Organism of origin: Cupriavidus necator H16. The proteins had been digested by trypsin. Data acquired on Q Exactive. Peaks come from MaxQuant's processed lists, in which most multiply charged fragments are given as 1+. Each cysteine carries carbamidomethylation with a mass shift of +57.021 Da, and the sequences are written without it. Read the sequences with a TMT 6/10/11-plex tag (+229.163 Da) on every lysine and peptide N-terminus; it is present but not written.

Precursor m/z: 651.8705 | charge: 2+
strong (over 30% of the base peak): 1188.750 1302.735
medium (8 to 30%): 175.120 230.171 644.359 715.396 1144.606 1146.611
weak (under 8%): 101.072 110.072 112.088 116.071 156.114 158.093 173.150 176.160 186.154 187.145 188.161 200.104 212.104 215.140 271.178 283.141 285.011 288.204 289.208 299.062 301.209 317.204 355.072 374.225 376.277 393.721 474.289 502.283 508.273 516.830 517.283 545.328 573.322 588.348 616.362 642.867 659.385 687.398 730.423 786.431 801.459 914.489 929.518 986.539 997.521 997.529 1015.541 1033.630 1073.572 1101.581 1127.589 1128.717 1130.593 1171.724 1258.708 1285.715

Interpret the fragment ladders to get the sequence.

The neutral mass calculated from the precursor m/z 651.8705 and charge 2+ is 1301.726 Da.

y-ion ladder, read starting at the C-terminus, from H2O plus a proton (19.018):
y1 175.120: +156.102 = R
y2 288.204: +113.084 = L/I
y 588.348: +300.144 = a stretch of undetermined residues
y 659.385: +71.037 = A
y 730.423: +71.038 = A
y 801.459: +71.036 = A
y 929.518: +128.059 = Q
y 986.539: +57.021 = G
Remaining mass between the last y ion and MH+: 316.19 = S with the terminal +229.16

b ladder as read from the N-terminus, with a proton (1.007) as the base:
b1 317.204: +316.197 = S with the terminal +229.16
b2 374.225: +57.021 = G
b3 502.283: +128.058 = Q
b4 573.322: +71.039 = A
b5 644.359: +71.037 = A
b6 715.396: +71.037 = A
b7 786.431: +71.035 = A
b8 914.489: +128.058 = Q
b9 1015.541: +101.052 = T
Whole peptide (MH+, less water) minus the last b ion: 269.18 = a gap that may be L/I + R (this step gives no order)

The peptide matched here is SGQAAAAQTLR; its mass is calculated as 1301.725 Da. The mass differences alone cannot distinguish L from I.

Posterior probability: 99%
Fragment assignments:
m/z 101.072: immonium Q
m/z 112.088: immonium R-17
m/z 158.093: y1-17
m/z 175.120: y1
m/z 230.171: intact tag
m/z 271.178: y2-17
m/z 288.204: y2
m/z 289.208: a1
m/z 317.204: b1
m/z 374.225: b2
m/z 474.289: a3
m/z 502.283: b3
m/z 545.328: a4
m/z 573.322: b4
m/z 588.348: y5
m/z 616.362: a5
m/z 642.867: precursor-18^2+
m/z 644.359: b5
m/z 659.385: y6
m/z 687.398: a6
m/z 715.396: b6
m/z 730.423: y7
m/z 786.431: b7
m/z 801.459: y8
m/z 914.489: b8
m/z 929.518: y9
m/z 986.539: y10
m/z 997.529: b9-18
m/z 1015.541: b9
m/z 1302.735: precursor